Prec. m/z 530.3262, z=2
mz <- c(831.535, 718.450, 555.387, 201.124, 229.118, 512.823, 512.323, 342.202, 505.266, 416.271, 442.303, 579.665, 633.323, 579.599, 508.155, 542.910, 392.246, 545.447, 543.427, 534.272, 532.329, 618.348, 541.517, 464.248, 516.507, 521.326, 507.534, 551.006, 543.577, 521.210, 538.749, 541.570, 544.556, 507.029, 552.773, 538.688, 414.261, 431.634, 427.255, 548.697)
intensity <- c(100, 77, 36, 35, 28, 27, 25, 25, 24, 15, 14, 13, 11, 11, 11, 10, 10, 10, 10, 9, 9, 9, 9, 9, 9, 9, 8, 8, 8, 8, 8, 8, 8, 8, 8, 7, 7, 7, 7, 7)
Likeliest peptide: DILYIPVVK
Probability: 0.98
Modified residues: none | Formula: C52H86N10O13 | Calculated monoisotopic mass: 1058.6376 Da | Precursor error: +0.2 ppm | Bonds covered: 4 of 8 | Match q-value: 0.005 | Order taken from the database: D1-I2, P6-K9
Matched peaks: [(201.12, "a_2"), (229.12, "b_2"), (342.20, "b_3"), (416.27, "y_7^2"), (442.30, "y_4"), (505.27, "b_4"), (521.33, "precursor-H2O^2"), (555.39, "y_5"), (618.35, "b_5"), (718.45, "y_6"), (831.54, "y_7")]

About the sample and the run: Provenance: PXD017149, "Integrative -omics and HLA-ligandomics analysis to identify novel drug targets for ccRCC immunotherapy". Source organism: Homo sapiens. The sample: material: non-tumor kidney tissue; clinical group: non-tumor tissue of ccRCC patient. No protease step here; the peptides were measured undigested. Instrument used: LTQ Orbitrap. Fragmentation used: CID.